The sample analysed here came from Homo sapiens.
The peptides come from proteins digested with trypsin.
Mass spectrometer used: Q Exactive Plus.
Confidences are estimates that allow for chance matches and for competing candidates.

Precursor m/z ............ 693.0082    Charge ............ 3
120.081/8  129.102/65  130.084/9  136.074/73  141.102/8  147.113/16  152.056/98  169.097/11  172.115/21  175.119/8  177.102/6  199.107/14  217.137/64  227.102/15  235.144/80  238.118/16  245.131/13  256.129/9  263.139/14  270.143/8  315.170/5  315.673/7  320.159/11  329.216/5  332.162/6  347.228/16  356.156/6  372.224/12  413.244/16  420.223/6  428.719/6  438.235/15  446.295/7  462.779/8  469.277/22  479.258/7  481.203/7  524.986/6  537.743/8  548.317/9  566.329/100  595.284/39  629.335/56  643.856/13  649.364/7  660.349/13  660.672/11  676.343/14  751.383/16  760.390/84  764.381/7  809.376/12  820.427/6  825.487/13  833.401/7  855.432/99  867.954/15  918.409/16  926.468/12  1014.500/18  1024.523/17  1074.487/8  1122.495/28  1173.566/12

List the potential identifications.
MISKPADS[+79.9663]QDVHELVLSK, very high, 99%

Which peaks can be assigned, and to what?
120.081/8[?]  129.102/65[y1-H2O]  130.084/9[y1-NH3]  136.074/73[?]  141.102/8[?]  147.113/16[y1]  152.056/98[?]  169.097/11[?]  172.115/21[?]  175.119/8[?]  177.102/6[?]  199.107/14[?]  217.137/64[a2]  227.102/15[?]  235.144/80[?]  238.118/16[?]  245.131/13[b2]  256.129/9[?]  263.139/14[?]  270.143/8[?]  315.170/5[?]  315.673/7[?]  320.159/11[?]  329.216/5[y3-H2O]  332.162/6[b3]  347.228/16[y3]  356.156/6[?]  372.224/12[?]  413.244/16[y7^2]  420.223/6[?]  428.719/6[?]  438.235/15[?]  446.295/7[y4]  462.779/8[y8^2]  469.277/22[?]  479.258/7[int. VHEL]  481.203/7[int. DVHE]  524.986/6[?]  537.743/8[?]  548.317/9[?]  566.329/100[?]  595.284/39[?]  629.335/56[?]  643.856/13[?]  649.364/7[?]  660.349/13[p-H3PO4^3]  660.672/11[?]  676.343/14[y12-H3PO4^2]  751.383/16[?]  760.390/84[y14-H3PO4^2]  764.381/7[?]  809.376/12[y14^2]  820.427/6[?]  825.487/13[y7]  833.401/7[?]  855.432/99[?]  867.954/15[y16-H3PO4^2]  918.409/16[?]  926.468/12[?]  1014.500/18[?]  1024.523/17[?]  1074.487/8[?]  1122.495/28[?]  1173.566/12[?]

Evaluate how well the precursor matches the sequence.
From the calculated m/z, 693.0060, an error of +3.1 ppm follows.

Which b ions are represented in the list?
b2 and b3.